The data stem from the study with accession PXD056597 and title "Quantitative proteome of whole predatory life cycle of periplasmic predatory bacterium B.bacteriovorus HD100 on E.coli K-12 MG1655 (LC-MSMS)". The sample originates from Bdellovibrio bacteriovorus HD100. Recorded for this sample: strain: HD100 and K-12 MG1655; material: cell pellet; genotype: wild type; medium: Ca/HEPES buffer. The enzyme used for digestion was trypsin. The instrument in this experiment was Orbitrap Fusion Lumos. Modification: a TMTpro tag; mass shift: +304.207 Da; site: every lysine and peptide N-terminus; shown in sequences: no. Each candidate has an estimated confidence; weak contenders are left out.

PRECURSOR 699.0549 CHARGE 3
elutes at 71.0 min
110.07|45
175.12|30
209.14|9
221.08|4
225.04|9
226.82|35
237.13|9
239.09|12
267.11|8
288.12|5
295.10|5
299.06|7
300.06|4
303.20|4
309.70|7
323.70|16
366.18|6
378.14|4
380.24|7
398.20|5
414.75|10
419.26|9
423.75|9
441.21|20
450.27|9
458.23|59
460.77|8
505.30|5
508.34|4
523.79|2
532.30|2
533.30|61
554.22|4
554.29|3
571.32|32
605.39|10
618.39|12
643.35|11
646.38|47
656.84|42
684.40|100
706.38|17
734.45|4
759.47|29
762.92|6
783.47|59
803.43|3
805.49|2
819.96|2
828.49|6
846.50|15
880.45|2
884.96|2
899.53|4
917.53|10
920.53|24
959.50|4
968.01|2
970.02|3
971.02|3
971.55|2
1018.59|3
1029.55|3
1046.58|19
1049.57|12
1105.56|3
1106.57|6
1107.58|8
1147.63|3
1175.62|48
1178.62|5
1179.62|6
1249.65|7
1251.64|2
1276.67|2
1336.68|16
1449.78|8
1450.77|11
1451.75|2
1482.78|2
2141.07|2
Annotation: immonium H (110.07); y1 (175.12); int. HV-CO (209.14); int. HV (237.13); int. EH (267.11); int. SAE (288.12); int. EHV (366.18); b1 (419.26); y4-NH3 (441.21); y4 (458.23); y8^2+ (460.77); a2 (505.30); b2 (533.30); y5-NH3 (554.29); y5 (571.32); a3 (618.39); b3 (646.38); b9^2+ (656.84); y6 (684.40); b10^2+ (706.38); b4 (759.47); b11^2+ (762.92); y7 (783.47); b5-H2O (828.49); b5 (846.50); b6-H2O (899.53); b6 (917.53); y8 (920.53); b7-NH3 (1029.55); b7 (1046.58); y9 (1049.57); a8 (1147.63); b8 (1175.62); y10 (1178.62); y10 isotope (1179.62); y11 (1249.65); y12 (1336.68); y13 (1449.78); y13 isotope (1450.77)
Peptide call: NNILSAEEHVIIPADR
Match confidence: 0.99
PTMs: only the fixed ones; Precursor mass error: +1.7 ppm; Explained intensity: 77%; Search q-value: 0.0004; Source protein: Fused isobutyryl-CoA mutase (icmF, Q6MLZ8); Organism: Bdellovibrio bacteriovorus; Neutral mass: 2094.143 Da; Residues the ladder does not order: P13-D15